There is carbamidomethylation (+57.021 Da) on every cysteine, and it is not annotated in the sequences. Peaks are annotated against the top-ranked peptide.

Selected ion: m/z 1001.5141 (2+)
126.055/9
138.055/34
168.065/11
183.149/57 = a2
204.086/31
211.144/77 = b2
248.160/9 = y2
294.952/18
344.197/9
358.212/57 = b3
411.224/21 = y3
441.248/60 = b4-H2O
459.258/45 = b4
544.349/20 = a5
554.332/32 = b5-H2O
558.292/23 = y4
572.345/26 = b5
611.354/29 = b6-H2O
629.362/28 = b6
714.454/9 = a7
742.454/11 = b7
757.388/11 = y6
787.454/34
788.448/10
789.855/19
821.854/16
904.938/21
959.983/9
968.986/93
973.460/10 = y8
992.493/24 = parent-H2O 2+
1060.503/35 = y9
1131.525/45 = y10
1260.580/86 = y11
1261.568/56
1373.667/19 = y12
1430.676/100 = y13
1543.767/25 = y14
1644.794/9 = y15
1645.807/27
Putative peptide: PLFTLGIEASSEAQFYTK
ID confidence: near certain, 99%
Modified residues: none
Calculated mass: 2001.0095 Da
Precursor error: +2.1 ppm
Intensity explained: 69%
Bonds covered: 13 of 17
Taxon: Homo sapiens
Measured neutral mass: 2001.014 Da

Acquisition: The sample derives from Homo sapiens. Proteins were subjected to digestion with trypsin. Fragmentation = HCD.